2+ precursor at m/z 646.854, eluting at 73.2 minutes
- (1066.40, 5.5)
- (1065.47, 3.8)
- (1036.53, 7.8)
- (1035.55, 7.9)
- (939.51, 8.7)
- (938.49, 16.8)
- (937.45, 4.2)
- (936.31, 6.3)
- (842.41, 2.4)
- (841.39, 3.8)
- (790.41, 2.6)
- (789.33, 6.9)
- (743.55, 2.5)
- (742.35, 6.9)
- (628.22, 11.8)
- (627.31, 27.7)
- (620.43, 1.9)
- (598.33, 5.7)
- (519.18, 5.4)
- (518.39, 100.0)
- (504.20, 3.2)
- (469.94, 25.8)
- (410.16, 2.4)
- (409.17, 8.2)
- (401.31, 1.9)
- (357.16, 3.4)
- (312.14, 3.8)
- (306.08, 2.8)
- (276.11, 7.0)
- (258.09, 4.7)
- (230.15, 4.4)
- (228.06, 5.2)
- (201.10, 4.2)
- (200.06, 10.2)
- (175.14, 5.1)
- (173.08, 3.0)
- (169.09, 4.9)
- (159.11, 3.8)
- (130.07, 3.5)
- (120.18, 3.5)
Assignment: WAPPVDPEILR
Confidence: 0.99
Alternatives: none
Chemical formula: C61H93N15O16
Monoisotopic mass: 1291.6925 Da
Bond coverage: 7 of 10
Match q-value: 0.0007
Annotated peaks:
175.14 y(1)
401.31 y(3)
627.31 y(5)
742.35 y(6)
841.39 y(7)
938.49 y(8)
469.94 y(8)++
1035.55 y(9)
518.39 y(9)++
258.09 b(2)
230.15 a(2)
628.22 y(5) M+1
842.41 y(7) M+1
939.51 y(8) M+1

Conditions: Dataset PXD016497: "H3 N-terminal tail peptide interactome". The origin of the sample is Xenopus laevis. The sample: material: egg extract; extract: biotinylated H3.3 N-terminal tail peptide pull-down, streptavidin beads. Protease: trypsin. Instrument: Orbitrap Fusion (fragmentation by HCD). Low-resolution MS/MS; allow 0.5 m/z on fragment masses.